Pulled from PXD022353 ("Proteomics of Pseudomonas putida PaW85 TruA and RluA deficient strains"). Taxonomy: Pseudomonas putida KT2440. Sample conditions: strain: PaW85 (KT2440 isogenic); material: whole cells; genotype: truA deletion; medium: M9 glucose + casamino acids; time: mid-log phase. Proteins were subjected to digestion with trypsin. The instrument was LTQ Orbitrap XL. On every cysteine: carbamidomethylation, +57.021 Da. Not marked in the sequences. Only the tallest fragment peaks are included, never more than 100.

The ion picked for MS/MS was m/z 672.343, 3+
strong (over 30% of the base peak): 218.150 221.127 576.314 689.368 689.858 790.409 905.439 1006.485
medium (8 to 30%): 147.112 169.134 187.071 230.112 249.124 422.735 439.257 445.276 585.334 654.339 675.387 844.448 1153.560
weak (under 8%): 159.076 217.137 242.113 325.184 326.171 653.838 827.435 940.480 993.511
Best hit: QTLLFSATFTDDVMNLAK
Posterior probability: 99%
Molecular formula: C90H143N21O29S
Calculated monoisotopic mass: 2014.0081 Da
Share of listed intensity explained: 80%
Bond coverage: 10 of 17
Precursor neutral mass: 2014.007 Da
Stretches of unproven order: Q1-T2, L3-T8, N15-L16
What each peak is:
147.112  y1 +K
218.150  y2 +A
445.276  y4 +NL
576.314  y5 +M
675.387  y6 +V
790.409  y7 +D
905.439  y8 +D
1006.485  y9 +T
1153.560  y10 +F
230.112  b2 +QT
325.184  b3-18
326.171  b3-17
439.257  b4-17
585.334  b5-18
844.448  b8-18
159.076  int(SA)
221.127  int(TF-28)
249.124  int(TF)